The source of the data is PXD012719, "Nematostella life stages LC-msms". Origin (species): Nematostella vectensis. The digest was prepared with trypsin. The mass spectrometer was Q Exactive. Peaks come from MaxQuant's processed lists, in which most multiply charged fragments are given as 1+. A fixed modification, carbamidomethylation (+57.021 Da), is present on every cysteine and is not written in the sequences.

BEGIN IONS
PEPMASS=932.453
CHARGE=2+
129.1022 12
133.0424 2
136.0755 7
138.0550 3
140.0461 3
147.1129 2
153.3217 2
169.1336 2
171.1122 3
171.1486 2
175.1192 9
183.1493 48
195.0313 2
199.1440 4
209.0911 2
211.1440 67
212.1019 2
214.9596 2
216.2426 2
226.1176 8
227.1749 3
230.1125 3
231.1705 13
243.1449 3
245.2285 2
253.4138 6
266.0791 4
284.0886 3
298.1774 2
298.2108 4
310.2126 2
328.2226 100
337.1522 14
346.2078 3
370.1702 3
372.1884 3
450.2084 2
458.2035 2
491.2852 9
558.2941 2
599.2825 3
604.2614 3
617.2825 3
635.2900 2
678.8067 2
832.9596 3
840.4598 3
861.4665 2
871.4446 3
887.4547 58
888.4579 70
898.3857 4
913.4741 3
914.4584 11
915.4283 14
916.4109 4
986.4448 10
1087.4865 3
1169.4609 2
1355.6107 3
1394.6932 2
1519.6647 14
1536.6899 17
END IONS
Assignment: NKNNQCGVATQASYPLV [0.99]
Explained intensity: 37%
Bonds covered: 8 of 16
Protein's organism: Nematostella vectensis
Measured neutral mass: 1862.891 Da
Residues whose order the peaks leave open: N1-K2, N3-Q5, C6-V8, Q11-S13, L16-V17
Explained peaks: y3 = 328.2226, b14 = 1536.6899, b14-NH3 = 1519.6647, b8 = 915.4283, y2 = 231.1705, b9 = 986.4448, y4 = 491.2852, b2-NH3 = 226.1176, imm. Y = 136.0755, b8-NH3 = 898.3857, b13-H2O = 1355.6107, b10 = 1087.4865, internal-ATQA = 372.1884, b2 = 243.1449, b5 = 599.2825, imm. C(cam) = 133.0424, b12-NH3²⁺ = 635.2900, b8²⁺ = 458.2035, b13-NH3²⁺ = 678.8067, y3-H2O = 310.2126